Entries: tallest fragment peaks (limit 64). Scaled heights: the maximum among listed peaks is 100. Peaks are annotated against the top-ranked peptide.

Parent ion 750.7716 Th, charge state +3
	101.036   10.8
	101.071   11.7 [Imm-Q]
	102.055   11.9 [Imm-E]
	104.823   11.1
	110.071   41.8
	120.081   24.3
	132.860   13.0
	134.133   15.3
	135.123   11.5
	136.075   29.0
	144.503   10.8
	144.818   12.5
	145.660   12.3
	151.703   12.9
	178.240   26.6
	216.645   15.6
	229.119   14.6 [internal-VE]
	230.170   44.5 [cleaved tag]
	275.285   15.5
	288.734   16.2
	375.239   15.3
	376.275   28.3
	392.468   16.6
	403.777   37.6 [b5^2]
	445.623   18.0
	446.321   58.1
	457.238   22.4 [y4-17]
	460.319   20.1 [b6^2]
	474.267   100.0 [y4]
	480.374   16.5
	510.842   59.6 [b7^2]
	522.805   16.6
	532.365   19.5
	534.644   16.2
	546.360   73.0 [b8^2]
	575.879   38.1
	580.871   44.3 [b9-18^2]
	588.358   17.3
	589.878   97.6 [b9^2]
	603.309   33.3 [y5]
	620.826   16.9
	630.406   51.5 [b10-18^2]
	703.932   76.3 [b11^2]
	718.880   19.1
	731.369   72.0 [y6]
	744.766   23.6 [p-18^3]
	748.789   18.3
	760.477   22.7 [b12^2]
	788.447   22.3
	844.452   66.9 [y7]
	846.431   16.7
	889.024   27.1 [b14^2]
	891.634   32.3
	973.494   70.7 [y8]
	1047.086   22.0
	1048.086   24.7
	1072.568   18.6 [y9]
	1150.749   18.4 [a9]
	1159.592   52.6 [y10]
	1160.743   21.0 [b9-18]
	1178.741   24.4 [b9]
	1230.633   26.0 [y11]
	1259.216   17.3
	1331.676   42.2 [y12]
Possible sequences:
1) [TMT6plex]-LRPIPITASVEIQEPTTR | secure, 99%
Modified residues: a TMT 6/10/11-plex tag on the N-terminus
Theoretical neutral mass: 2249.2946 Da
Precursor mass error: -0.7 ppm
Share of listed intensity explained: 62%
Bond coverage: 10 of 17
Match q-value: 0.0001
Organism: Felis catus
Observed mass: 2249.293 Da
Stretches of unproven order: L1-P5, P15-R18

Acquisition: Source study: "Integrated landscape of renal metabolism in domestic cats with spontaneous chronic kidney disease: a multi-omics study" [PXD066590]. Species: Felis catus. The protease used was trypsin. Instrument used: Orbitrap Fusion Lumos.